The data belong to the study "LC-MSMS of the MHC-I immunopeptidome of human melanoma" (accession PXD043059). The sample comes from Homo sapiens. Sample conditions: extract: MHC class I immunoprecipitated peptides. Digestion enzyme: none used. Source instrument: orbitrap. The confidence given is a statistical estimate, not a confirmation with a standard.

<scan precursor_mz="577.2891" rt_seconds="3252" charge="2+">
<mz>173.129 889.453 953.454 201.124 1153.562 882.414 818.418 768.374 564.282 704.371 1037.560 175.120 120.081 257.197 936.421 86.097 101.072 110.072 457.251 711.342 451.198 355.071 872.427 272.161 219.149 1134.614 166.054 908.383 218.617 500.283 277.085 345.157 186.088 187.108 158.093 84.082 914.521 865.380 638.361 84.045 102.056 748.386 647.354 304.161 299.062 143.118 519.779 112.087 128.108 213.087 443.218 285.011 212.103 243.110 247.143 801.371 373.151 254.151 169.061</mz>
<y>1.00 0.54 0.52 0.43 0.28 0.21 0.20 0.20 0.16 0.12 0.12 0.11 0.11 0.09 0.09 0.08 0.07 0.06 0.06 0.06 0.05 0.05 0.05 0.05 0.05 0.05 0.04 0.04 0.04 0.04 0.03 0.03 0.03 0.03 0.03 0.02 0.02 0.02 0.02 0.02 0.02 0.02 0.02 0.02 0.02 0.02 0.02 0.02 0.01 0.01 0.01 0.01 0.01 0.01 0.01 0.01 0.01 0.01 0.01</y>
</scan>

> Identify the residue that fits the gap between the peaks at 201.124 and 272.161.
The gap amounts to 71.037; the matching residue is alanine (A) at residue mass 71.037.

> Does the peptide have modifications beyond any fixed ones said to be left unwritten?
Yes, as follows: oxidation on M8.

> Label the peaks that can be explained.
84.045 imm(E-H2O), 86.097 imm(L/I), 102.056 imm(E), 112.087 imm(R-NH3), 120.081 imm(F), 158.093 y1-NH3, 173.129 a2, 175.120 y1, 186.088 AN internal, 201.124 b2, 243.110 ANG internal, 254.151 b3-H2O, 272.161 b3, 277.085 M[+15.9949]E internal, 304.161 y2, 451.198 y3, 500.283 y4-CH4SO, 564.282 y4, 647.354 y5-CH4SO, 704.371 y6-CH4SO, 768.374 y6, 818.418 y7-CH4SO, 865.380 y7-NH3, 882.414 y7, 889.453 y8-CH4SO, 936.421 y8-NH3, 953.454 y8, 1153.562 prec

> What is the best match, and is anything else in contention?
1) TVANGFLM[+15.9949]ER - 0.99

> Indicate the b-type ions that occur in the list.
b2 and b3.

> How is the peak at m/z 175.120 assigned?
Ion y1 is the peak at m/z 175.120: the last residue (R), charge 1+.

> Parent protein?
Granule associated Rac and RHOG effector protein 1 (GARRE1, O15063), residues 613 to 622.